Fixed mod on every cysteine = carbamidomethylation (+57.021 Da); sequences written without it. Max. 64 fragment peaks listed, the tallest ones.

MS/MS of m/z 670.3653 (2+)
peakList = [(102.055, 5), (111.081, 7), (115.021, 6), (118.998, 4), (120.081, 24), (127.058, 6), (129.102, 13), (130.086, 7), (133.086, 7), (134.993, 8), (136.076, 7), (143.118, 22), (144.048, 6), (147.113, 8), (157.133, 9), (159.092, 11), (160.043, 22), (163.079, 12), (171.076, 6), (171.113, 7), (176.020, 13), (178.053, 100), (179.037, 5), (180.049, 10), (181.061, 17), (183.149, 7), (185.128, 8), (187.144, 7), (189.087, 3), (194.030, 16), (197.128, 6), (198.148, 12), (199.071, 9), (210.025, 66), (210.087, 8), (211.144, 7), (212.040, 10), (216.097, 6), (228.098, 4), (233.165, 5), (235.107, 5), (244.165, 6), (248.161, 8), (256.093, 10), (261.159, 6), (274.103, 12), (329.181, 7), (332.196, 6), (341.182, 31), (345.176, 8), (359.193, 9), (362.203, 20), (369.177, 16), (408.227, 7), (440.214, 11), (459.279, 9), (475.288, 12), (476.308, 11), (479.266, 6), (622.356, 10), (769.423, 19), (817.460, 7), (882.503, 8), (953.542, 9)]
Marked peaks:
- 147.113: y(1)
- 248.161: y(2)
- 362.203: y(3)
- 475.288: y(4)
- 622.356: y(5)
- 769.423: y(6)
- 882.503: y(7)
- 953.542: y(8)
- 274.103: b(3)
- 129.102: y(1)-H2O
- 130.086: y(1)-NH3
- 345.176: y(3)-NH3
- 199.071: b(2)-H2O
- 256.093: b(3)-H2O
- 369.177: b(4)-H2O
- 440.214: b(5)-H2O
- 102.055: a(1)
- 189.087: a(2)
- 329.181: internal INT
- 332.196: internal AIF
- 408.227: internal IFF
- 479.266: internal AIFF
- 120.081: Imm-F
Putative peptide: ESGIAIFFINTK
Est. probability: 99%
Next best: none
Modifications: none; Monoisotopic mass: 1338.7184 Da; Matched intensity: 31%; Bond coverage: 9 of 11; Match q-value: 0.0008; Measured neutral mass: 1338.716 Da

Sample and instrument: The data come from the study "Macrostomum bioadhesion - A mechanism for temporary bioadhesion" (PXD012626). Species of origin: Macrostomum lignano. The sample: strain: DV1; material: adhesive footprints. Enzyme used for proteolysis: trypsin. Acquired on Q Exactive with HCD.